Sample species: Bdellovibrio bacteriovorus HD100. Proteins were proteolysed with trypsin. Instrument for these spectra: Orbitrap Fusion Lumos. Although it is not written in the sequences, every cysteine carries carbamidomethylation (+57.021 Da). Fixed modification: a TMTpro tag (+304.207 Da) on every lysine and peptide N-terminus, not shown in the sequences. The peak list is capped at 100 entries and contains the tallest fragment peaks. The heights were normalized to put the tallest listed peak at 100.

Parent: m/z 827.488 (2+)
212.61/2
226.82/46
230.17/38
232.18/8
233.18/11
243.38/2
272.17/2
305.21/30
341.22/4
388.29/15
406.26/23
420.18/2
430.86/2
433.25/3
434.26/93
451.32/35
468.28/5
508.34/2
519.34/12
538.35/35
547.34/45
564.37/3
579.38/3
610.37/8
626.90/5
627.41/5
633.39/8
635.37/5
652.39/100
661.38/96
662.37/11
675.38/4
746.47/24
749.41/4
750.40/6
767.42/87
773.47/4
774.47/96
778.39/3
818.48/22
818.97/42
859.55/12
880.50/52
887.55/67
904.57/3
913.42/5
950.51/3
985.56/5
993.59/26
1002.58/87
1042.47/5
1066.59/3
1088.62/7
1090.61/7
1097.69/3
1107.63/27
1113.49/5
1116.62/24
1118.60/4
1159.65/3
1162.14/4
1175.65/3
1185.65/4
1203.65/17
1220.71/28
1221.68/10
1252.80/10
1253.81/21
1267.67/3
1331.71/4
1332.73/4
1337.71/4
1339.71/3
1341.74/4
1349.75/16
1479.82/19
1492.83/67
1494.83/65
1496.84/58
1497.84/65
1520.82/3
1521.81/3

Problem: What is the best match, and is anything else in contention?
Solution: ELNLIDNSK (confident)

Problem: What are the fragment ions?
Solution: 305.21 intact tag; 341.22 int. LNL; 406.26 a1; 434.26 b1; 451.32 y1; 519.34 a2; 538.35 y2; 547.34 b2; 633.39 a3; 635.37 y3-NH3; 652.39 y3; 661.38 b3; 746.47 a4; 749.41 y4-H2O; 750.40 y4-NH3; 767.42 y4; 774.47 b4; 818.48 p-H2O(2+); 818.97 p-NH3(2+); 859.55 a5; 880.50 y5; 887.55 b5; 985.56 b6-NH3; 993.59 y6; 1002.58 b6; 1088.62 a7; 1090.61 y7-NH3; 1107.63 y7; 1116.62 b7; 1175.65 a8; 1185.65 b8-H2O; 1203.65 b8; 1220.71 y8
Probable second peptide in the scan: YNDTDEAIPLKPIQPR (3+), giving 272.17 y2; 610.37 y5; 913.42 b5; 1042.47 b6; 1113.49 b7; 1252.80 y8